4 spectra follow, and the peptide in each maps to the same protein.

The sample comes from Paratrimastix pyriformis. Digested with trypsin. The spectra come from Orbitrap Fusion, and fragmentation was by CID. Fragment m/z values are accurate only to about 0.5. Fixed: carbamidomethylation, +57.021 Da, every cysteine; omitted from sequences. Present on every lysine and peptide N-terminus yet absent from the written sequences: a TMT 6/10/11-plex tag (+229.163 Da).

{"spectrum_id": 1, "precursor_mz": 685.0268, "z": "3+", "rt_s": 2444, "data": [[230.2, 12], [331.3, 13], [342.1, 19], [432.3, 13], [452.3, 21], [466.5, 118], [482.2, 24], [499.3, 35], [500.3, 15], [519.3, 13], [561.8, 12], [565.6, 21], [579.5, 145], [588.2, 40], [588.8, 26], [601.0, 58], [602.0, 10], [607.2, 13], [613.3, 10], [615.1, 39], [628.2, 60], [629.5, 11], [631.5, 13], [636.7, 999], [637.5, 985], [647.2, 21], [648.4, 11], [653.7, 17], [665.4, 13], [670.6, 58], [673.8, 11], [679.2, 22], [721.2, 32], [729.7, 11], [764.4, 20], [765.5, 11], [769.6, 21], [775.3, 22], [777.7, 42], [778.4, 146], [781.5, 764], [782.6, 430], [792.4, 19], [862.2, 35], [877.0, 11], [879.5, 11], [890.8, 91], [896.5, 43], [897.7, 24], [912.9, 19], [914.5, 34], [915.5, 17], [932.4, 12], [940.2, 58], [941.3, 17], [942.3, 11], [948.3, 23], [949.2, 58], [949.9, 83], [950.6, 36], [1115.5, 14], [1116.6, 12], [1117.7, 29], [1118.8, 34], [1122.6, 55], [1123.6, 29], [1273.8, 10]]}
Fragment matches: 499.3 y4; 781.5 y7 +PAN; 896.5 y8 +D; 1122.6 y10 +PE; 862.2 y15++; 647.2 b4; 775.3 b5 +Q; 466.5 b6++ +R; 579.5 b8++ +PE; 636.7 b9++ +D; 721.2 b11++ +PA; 890.8 b14++ +NPQ; 940.2 b15++ +V; 482.2 y4-NH3; 914.5 b6-NH3; 679.2 precursor-H2O+++; 500.3 y4 isotope; 648.4 b4 isotope; 782.6 y7 isotope; 915.5 b6-NH3 isotope; 1123.6 y10 isotope
Match: TTSQQRPEDPANPQVR 99%

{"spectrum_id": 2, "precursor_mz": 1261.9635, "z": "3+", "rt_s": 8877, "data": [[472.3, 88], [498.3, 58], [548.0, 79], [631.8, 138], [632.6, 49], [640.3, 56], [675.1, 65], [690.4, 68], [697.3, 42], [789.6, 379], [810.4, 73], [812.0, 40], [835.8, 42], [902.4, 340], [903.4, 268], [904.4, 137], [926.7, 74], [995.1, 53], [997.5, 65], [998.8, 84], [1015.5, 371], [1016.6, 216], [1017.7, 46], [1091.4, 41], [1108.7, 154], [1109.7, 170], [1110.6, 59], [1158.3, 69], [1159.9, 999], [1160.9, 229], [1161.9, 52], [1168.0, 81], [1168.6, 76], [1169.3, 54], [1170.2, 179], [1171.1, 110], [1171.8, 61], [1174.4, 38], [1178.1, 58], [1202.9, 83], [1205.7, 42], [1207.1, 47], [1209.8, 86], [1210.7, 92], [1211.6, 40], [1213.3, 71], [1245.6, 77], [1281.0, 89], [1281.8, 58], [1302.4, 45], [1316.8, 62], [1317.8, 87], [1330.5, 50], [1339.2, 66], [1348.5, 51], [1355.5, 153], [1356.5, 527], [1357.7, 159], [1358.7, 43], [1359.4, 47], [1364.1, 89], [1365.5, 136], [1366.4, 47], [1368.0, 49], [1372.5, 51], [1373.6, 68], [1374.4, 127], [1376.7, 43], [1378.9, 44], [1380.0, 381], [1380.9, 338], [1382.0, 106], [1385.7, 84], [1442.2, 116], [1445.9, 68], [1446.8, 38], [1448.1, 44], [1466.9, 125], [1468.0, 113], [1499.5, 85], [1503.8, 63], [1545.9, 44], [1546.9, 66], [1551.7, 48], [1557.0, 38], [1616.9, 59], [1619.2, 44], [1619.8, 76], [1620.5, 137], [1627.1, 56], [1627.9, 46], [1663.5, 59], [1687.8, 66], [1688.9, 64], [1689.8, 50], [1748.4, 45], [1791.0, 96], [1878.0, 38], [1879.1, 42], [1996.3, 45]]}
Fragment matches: 789.6 y7; 902.4 y8 +L; 1015.5 y9 +I; 1316.8 y12 +DSV; 1445.9 y13 +E; 1687.8 y15 +NQ; 1159.9 y20++; 1202.9 y21++ +S; 472.3 b2 +EL; 1108.7 b9; 1209.8 b10 +T; 1281.0 b11 +A; 1380.0 b12 +V; 1466.9 b13 +S; 1627.1 b14 +C; 1170.2 b20++; 1442.2 b25++; 1016.6 y9 isotope; 1380.9 b12 isotope; 1446.8 y13 isotope; 1468.0 b13 isotope; 1688.9 y15 isotope
Match: ELPAGINAITAVSCYSGYNQEDSVILNQSAVDR 99%

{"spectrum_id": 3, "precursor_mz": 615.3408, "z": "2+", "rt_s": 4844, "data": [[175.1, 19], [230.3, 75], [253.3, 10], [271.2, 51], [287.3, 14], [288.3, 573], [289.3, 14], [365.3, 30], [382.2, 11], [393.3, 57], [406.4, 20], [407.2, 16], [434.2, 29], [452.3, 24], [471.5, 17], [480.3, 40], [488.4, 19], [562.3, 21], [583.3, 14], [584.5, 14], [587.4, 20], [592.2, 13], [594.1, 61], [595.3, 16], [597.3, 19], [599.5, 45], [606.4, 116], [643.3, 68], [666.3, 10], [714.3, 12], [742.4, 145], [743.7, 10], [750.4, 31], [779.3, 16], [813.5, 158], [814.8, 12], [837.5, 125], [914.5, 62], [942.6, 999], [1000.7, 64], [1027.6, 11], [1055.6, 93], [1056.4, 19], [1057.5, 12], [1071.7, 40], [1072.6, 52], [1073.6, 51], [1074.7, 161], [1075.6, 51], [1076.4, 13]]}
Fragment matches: 175.1 y1 +R; 288.3 y2 +I; 587.4 y5 +VAE; 750.4 y6 +Y; 837.5 y7 +S; 393.3 b1 +Y; 480.3 b2 +S; 643.3 b3 +Y; 742.4 b4 +V; 813.5 b5 +A; 942.6 b6 +E; 1055.6 b7 +I; 271.2 y2-NH3; 365.3 a1; 452.3 a2; 914.5 a6; 606.4 precursor-H2O++; 1056.4 b7 isotope
Match: YSYVAEIR 99%

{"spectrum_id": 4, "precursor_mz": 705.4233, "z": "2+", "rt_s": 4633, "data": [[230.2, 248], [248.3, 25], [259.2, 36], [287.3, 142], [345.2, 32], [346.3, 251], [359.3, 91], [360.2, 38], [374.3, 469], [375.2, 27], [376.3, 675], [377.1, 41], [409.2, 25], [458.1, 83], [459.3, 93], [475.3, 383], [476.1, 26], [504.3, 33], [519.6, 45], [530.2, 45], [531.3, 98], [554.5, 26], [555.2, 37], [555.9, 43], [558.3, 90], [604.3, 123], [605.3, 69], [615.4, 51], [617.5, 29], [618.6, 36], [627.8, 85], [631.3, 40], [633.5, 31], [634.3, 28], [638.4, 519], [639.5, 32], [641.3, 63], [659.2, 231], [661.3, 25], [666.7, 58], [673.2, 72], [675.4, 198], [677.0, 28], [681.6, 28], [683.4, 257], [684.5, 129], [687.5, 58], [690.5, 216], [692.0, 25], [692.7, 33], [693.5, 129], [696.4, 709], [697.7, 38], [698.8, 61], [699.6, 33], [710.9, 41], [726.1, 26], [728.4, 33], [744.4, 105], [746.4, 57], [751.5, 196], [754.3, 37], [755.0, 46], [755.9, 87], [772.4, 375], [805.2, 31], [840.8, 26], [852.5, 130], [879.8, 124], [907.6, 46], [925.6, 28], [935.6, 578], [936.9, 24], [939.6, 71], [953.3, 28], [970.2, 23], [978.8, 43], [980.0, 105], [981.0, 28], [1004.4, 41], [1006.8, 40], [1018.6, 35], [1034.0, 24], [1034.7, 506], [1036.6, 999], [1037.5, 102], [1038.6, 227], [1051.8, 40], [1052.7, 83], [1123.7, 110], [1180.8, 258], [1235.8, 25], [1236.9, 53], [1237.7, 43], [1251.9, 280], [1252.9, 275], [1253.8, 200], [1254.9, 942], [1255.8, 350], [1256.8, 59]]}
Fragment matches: 376.3 y1 +K; 475.3 y2 +V; 638.4 y3 +Y; 751.5 y4 +L; 852.5 y5 +T; 939.6 y6 +S; 1036.6 y7 +P; 1123.7 y8 +S; 287.3 b1 +G; 374.3 b2 +S; 558.3 b4 +PS; 772.4 b6 +TL; 935.6 b7 +Y; 1034.7 b8 +V; 359.3 y1-NH3; 1018.6 y7-H2O; 641.3 b5-H2O; 259.2 a1; 346.3 a2; 744.4 a6; 696.4 precursor-H2O++; 375.2 b2 isotope; 476.1 y2 isotope; 639.5 y3 isotope; 1037.5 y7 isotope
Match: GSPSTLYVK 99%

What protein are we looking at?
DNA-directed RNA polymerase subunit beta (PAPYR_7509, A0ABQ8UHD9).

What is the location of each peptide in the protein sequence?
YSYVAEIR (218-225), GSPSTLYVK (231-239), ELPAGINAITAVSCYSGYNQEDSVILNQSAVDR (779-811), TTSQQRPEDPANPQVR (876-891).

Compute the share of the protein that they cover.
Covered residues: 66/1202 (5%).